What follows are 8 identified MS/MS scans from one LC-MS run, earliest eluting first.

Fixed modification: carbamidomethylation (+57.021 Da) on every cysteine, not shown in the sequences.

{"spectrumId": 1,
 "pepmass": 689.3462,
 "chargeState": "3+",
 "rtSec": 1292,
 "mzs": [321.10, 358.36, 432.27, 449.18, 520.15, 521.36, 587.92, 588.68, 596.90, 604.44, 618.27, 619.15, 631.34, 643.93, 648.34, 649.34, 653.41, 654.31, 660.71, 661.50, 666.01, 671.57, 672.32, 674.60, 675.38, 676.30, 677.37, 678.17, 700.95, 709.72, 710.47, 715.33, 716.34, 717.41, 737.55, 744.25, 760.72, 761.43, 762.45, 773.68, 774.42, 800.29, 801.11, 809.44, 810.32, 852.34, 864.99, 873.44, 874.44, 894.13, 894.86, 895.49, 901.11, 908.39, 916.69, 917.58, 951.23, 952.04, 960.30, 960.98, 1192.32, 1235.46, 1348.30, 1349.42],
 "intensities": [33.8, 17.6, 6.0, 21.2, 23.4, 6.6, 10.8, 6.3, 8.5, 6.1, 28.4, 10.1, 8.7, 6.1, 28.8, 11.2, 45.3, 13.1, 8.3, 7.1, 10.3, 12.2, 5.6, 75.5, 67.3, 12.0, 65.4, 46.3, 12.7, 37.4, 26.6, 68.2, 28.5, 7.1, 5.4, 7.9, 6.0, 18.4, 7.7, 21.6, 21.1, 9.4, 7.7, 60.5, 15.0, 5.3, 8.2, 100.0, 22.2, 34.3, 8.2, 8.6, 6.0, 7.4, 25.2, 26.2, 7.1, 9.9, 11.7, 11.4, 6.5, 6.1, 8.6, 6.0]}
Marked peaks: y3 +SSK 321.10, y4 +Q 449.18, y5 +A 520.15, y6 +Q 648.34, y7 +L 761.43, y8 +L 874.44, y13^2+ 737.55, b11^2+ 596.90, b12^2+ +L 653.41, b13^2+ +L 709.72, b14^2+ +Q 773.68, b15^2+ +A 809.44, b16^2+ +Q 873.44, b18^2+ +SS 960.30, y6-17 631.34, y7-17 744.25, b11-18^2+ 587.92, b13-18^2+ 700.95, y17^2+ or b17^2+ 916.69, y6 isotope 649.34, y7 isotope 762.45
Sequence: HPLSASDFSSYLLQAQSSK
Estimated probability: 0.99
Theoretical neutral mass: 2065.0116 Da

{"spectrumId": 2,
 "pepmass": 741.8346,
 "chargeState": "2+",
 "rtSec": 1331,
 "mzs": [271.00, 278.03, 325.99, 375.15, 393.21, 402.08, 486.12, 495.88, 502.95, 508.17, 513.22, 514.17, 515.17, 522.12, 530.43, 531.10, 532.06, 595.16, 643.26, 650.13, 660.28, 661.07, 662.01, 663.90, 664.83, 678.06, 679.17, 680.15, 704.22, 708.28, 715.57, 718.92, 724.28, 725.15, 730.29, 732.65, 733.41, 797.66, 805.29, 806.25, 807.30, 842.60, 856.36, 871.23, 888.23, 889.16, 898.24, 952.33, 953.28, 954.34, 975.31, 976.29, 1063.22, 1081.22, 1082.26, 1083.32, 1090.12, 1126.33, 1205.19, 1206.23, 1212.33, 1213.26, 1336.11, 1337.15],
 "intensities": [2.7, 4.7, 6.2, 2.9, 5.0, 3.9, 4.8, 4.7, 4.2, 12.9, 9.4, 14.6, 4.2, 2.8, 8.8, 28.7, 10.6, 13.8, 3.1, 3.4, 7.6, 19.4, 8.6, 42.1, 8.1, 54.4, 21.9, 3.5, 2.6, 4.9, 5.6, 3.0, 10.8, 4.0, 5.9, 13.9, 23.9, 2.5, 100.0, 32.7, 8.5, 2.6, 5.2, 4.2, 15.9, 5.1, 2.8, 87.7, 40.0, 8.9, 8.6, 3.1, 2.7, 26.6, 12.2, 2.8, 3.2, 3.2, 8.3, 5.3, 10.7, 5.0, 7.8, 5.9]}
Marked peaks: y2 +MK 278.03, y3 +D 393.21, y4 +D 508.17, y5 +S 595.16, y6 +L 708.28, y7 +P 805.29, y8 +F 952.33, y9 +E 1081.22, y10 +M 1212.33, y11^2+ +N 663.90, b3 +GVN 271.00, b4 +M 402.08, b5 +E 531.10, b6 +F 678.06, b8 +PL 888.23, b9 +S 975.31, b11 +DD 1205.19, y3-18 375.15, y9-18 1063.22, b5-18 513.22, b5-17 514.17, b6-18 660.28, b6-17 661.07, b8-17 871.23, a6 650.13, precursor-18^2+ 732.65, b5-17 isotope 515.17, b5 isotope 532.06, b6-17 isotope 662.01, b6 isotope 679.17, y7 isotope 806.25, b8 isotope 889.16, y8 isotope 953.28, b9 isotope 976.29, y9 isotope 1082.26, b11 isotope 1206.23, y10 isotope 1213.26
Sequence: GVNMEFPLSDDMK
Estimated probability: 0.99
Theoretical neutral mass: 1481.6531 Da

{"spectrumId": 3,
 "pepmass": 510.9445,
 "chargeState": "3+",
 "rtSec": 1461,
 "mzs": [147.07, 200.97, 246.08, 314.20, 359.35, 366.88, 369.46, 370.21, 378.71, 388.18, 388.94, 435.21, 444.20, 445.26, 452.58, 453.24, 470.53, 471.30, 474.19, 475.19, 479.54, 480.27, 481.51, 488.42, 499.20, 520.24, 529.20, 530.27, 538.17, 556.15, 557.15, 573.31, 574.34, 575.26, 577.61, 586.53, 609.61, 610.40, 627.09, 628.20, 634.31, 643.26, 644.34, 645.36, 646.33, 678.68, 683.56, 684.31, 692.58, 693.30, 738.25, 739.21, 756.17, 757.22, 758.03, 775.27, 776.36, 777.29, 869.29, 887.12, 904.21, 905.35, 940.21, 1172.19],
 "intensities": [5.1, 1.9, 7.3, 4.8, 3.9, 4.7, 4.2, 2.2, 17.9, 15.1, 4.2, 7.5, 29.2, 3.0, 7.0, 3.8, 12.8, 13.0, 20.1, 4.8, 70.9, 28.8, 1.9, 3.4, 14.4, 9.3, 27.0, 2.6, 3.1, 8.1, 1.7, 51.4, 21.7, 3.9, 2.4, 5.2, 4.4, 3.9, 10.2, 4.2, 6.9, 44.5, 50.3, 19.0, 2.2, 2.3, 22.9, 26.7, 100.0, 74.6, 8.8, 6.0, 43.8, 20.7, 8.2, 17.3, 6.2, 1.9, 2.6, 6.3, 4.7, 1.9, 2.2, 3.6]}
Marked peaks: y1 +K 147.07, y2 +V 246.08, y4 +DL 474.19, y5 +V 573.31, y6 +A 644.34, y7 +M 775.27, y7^2+ 388.18, y8 +E 904.21, y8^2+ 452.58, y9^2+ +A 488.42, y12^2+ +ATA 609.61, b6 556.15, b7 +A 627.09, b7^2+ 314.20, b8 +E 756.17, b8^2+ 378.71, b10^2+ +MA 479.54, b11^2+ +V 529.20, b13^2+ +DL 643.26, b14^2+ +V 692.58, b6-18 538.17, b8-18 738.25, b9-18 869.29, b9-18^2+ 435.21, b10-18^2+ 470.53, b11-18^2+ 520.24, b13-18^2+ 634.31, y4 isotope 475.19, b6 isotope 557.15, b7 isotope 628.20, b8 isotope 757.22, y7 isotope 776.36, y8 isotope 905.35
Sequence: QIAATAAEMAVDLVK
Estimated probability: 0.99
Theoretical neutral mass: 1529.8123 Da

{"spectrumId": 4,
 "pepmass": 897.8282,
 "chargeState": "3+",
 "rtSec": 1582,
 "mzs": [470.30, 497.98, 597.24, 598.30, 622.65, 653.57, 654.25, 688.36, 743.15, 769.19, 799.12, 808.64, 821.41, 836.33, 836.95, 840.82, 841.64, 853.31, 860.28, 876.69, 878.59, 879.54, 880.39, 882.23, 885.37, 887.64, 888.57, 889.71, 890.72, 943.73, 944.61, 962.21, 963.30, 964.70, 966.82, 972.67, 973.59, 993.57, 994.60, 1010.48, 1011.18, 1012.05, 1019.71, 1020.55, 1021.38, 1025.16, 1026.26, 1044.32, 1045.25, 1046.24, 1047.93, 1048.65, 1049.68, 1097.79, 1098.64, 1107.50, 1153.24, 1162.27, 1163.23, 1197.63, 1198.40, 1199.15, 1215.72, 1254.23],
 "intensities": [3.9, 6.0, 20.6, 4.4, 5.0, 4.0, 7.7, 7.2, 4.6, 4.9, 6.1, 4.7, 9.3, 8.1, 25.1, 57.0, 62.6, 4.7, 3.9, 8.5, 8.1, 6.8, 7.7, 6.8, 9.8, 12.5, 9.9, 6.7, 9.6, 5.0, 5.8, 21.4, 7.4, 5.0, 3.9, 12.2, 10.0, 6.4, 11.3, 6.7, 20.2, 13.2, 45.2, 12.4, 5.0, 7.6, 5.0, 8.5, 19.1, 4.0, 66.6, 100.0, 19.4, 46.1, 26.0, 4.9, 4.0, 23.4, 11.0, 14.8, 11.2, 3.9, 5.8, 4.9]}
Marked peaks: y6 688.36, y14^2+ 743.15, y16^2+ +PV 840.82, y18^2+ +EI 962.21, y19^2+ +D 1019.71, y20^2+ +G 1047.93, y21^2+ +V 1097.79, y22^2+ +E 1162.27, y23^2+ +A 1197.63, y24^2+ +L 1254.23, b6 597.24, b7 +G 654.25, b9-18 880.39, b6 isotope 598.30
Sequence: AILAEVGDEIPVQLGGGIRDLGTIER
Estimated probability: 0.90
Theoretical neutral mass: 2690.4603 Da

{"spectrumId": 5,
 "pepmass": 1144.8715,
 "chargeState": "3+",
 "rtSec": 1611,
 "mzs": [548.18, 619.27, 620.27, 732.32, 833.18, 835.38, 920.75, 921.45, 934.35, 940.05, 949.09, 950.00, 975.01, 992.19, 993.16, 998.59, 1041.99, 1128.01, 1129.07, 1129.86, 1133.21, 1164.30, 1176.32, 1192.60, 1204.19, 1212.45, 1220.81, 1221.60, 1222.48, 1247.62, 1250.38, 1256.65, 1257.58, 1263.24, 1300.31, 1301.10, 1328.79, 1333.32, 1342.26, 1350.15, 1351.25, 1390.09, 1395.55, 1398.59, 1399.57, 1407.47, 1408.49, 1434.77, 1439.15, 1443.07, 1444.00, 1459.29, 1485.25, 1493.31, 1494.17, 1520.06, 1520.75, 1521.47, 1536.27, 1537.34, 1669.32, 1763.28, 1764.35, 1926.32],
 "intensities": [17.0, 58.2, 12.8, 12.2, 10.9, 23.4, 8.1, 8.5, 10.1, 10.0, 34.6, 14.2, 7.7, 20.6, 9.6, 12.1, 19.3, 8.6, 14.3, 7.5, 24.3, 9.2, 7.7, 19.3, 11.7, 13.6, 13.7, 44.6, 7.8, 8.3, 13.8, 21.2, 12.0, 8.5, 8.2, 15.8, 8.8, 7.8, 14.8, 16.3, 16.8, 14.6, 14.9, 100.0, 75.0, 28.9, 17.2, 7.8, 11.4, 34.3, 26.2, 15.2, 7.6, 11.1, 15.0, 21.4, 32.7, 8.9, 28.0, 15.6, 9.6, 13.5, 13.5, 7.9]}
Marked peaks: y5 548.18, y6 +A 619.27, y7 +I 732.32, y8 +T 833.18, y9 +T 934.35, y11 +NQ 1176.32, y12 +S 1263.24, y15 +YDQ 1669.32, y15^2+ 835.38, y17^2+ +AV 920.75, y18^2+ +G 949.09, y19^2+ +V 998.59, y20^2+ +S 1041.99, y22^2+ +PF 1164.30, y23^2+ +G 1192.60, y24^2+ +G 1220.81, y25^2+ +A 1256.65, y27^2+ +NY 1395.55, y29^2+ +GA 1459.29, b9 992.19, b22^2+ 1129.07, b24^2+ +NQ 1250.38, b25^2+ +T 1300.31, b26^2+ +T 1351.25, b27^2+ +I 1407.47, b28^2+ +A 1443.07, y25-18^2+ 1247.62, b9-17 975.01, b13-17 1333.32, b27-18^2+ 1398.59, b28-17^2+ 1434.77, b30-18^2+ 1520.06, y6 isotope 620.27, b9 isotope 993.16
Sequence: EWSLGANYAGGPFSVGAVYDQSNQTTIATADNK
Estimated probability: 0.99
Theoretical neutral mass: 3431.5906 Da

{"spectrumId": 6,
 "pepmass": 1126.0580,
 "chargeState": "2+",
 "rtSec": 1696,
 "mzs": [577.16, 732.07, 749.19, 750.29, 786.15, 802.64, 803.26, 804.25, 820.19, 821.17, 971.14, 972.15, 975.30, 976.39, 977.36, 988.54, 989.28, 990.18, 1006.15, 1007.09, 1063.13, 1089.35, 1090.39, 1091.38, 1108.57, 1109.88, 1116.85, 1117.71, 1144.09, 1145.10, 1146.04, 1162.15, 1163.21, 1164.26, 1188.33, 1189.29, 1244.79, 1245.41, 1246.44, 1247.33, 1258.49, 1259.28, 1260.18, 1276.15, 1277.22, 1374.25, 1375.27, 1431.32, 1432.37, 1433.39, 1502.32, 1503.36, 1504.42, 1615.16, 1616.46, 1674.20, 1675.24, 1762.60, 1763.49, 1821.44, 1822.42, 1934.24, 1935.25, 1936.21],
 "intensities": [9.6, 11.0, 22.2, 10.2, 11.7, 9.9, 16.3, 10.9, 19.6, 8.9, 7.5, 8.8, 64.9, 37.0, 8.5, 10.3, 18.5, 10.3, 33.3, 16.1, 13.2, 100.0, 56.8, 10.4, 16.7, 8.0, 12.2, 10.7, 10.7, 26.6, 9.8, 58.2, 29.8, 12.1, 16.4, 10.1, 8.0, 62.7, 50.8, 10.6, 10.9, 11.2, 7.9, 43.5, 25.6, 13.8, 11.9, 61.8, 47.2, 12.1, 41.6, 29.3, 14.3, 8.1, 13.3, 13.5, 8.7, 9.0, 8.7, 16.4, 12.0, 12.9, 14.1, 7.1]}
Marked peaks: y5 577.16, y9 975.30, y10 +N 1089.35, y11 +V 1188.33, y12 +G 1245.41, y13 +E 1374.25, y14 +G 1431.32, y17 +FLA 1762.60, b7 820.19, b9 +GE 1006.15, b10 +G 1063.13, b11 +V 1162.15, b12 +N 1276.15, b17 1821.44, b9-17 989.28, b11-18 1144.09, b11-17 1145.10, b12-17 1259.28, b6-17 or y7-17 732.07, y7 or b6 749.19, y15 or b14 1502.32, precursor-18^2+ 1116.85, b7 isotope 821.17, y9 isotope 976.39, b9-17 isotope 990.18, b9 isotope 1007.09, y10 isotope 1090.39, b11-17 isotope 1146.04, b11 isotope 1163.21, y11 isotope 1189.29, y12 isotope 1246.44, b12-17 isotope 1260.18, b12 isotope 1277.22, y13 isotope 1375.27, y14 isotope 1432.37, y17 isotope 1763.49, b17 isotope 1822.42
Sequence: NMNEFLAGEGVNPETAFLLGK
Estimated probability: 0.99
Theoretical neutral mass: 2250.0991 Da

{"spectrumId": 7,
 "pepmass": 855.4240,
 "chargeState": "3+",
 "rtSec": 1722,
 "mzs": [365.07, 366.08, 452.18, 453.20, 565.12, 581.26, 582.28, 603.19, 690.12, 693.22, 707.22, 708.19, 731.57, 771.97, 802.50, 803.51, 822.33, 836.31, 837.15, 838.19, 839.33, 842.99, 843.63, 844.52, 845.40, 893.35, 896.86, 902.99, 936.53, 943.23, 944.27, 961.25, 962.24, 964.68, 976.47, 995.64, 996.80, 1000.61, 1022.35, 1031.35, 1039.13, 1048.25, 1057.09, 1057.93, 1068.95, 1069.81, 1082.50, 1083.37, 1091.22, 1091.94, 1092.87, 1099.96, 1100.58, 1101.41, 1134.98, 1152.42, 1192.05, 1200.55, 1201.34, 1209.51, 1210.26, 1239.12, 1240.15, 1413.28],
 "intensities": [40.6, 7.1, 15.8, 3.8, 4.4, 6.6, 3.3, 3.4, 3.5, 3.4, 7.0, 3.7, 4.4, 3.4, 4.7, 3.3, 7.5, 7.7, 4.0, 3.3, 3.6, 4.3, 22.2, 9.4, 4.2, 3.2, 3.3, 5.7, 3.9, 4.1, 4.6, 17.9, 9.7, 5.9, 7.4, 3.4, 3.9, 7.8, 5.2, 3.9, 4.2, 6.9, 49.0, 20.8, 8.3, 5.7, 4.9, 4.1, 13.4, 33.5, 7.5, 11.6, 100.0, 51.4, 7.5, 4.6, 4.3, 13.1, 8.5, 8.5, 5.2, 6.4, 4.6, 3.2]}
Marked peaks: y3 +SMK 365.07, y4 +S 452.18, y5 +I 565.12, y6 +Q 693.22, y7 +E 822.33, y8 +A 893.35, y9 +E 1022.35, y14^2+ 802.50, y16^2+ +SN 902.99, y18^2+ +NA 995.64, y19^2+ +F 1068.95, b9 961.25, b14^2+ 771.97, b15^2+ +E 836.31, b17^2+ +AE 936.53, b18^2+ +Q 1000.61, b19^2+ +I 1057.09, b20^2+ +S 1100.58, b22^2+ +SM 1209.51, b20-18^2+ 1091.94, b22-18^2+ 1200.55, y3 isotope 366.08, y4 isotope 453.20, b9 isotope 962.24
Sequence: TLNVFNASNPELLEEAEQISSMK
Estimated probability: 0.99
Theoretical neutral mass: 2563.2476 Da

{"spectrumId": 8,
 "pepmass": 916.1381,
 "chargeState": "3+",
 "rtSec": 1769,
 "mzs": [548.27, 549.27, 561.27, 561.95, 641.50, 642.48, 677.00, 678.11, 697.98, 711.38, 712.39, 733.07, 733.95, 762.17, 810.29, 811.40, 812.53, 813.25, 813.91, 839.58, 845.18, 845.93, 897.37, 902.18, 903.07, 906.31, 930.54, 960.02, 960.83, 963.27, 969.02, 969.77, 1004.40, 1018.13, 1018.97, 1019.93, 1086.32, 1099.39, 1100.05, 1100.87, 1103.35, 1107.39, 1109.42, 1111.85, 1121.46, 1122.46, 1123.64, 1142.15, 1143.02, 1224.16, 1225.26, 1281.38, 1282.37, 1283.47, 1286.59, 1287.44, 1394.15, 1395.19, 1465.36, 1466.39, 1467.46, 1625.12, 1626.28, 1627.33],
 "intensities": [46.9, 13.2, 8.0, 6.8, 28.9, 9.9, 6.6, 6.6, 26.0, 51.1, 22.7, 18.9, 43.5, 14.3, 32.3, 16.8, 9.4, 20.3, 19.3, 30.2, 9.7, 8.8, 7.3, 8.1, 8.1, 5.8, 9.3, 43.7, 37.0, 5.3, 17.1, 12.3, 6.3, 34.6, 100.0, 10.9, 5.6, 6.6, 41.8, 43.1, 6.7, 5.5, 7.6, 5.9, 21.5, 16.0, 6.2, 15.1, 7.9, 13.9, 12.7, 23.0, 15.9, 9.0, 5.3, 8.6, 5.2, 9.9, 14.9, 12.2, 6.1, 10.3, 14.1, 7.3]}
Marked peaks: y4 548.27, y5 +Y 711.38, y6 +V 810.29, y9 +PTI 1121.46, y9^2+ 561.27, y11^2+ +AC 677.00, y13^2+ +GI 762.17, b13^2+ 697.98, b15^2+ +AC 813.25, b18^2+ +PTI 969.02, b19^2+ +V 1018.97, b20^2+ +Y 1100.05, b23^2+ +PYL 1286.59, y7-17 906.31, y9-18 1103.35, y19-18^2+ 1109.42, b18-18^2+ 960.02, b12^2+ or y10^2+ 641.50, y12^2+ or b14^2+ 733.07, b12 or y10 1281.38, b14 or y12 1465.36, y4 isotope 549.27, y5 isotope 712.39, y6 isotope 811.40, y9 isotope 1122.46
Sequence: NVPAEQM(+15.99)DPLLGIACPTIVYPYLR
Estimated probability: 0.90
Theoretical neutral mass: 2745.3870 Da

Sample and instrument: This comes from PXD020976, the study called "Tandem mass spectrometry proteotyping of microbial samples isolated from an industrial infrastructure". Proteolysis was carried out with trypsin. The instrument used was LTQ Orbitrap. Fragment tolerance: 0.5 m/z.